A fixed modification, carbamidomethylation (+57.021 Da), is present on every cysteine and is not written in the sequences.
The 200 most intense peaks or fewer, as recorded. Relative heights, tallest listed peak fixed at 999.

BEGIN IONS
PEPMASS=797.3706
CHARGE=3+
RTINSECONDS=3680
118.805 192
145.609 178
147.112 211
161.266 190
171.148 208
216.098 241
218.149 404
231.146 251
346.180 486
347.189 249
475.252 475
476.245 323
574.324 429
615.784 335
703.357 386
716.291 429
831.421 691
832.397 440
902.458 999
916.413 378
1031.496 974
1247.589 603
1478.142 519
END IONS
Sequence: EEASANNLSDISQEAQEVQEAK - near certain
Formula: C96H156N28O43
Calculated mass: 2389.0881 Da
Precursor mass error: +0.8 ppm
Matched intensity: 61%
Bond coverage: 11 of 21
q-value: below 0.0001
Observed mass: 2389.090 Da
Order taken from the database: E1-N7, L8-S9, D10-Q13
Peak labels: 147.112 = y1; 216.098 = SQ internal; 218.149 = y2; 347.189 = y3; 475.252 = y4; 574.324 = y5; 703.357 = y6; 716.291 = b7; 831.421 = y7; 902.458 = y8; 916.413 = b9; 1031.496 = y9

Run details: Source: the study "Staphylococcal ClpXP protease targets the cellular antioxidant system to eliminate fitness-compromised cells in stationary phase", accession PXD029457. The sample derives from Staphylococcus aureus. The proteins were cleaved with trypsin. Which instrument? Orbitrap Fusion Lumos.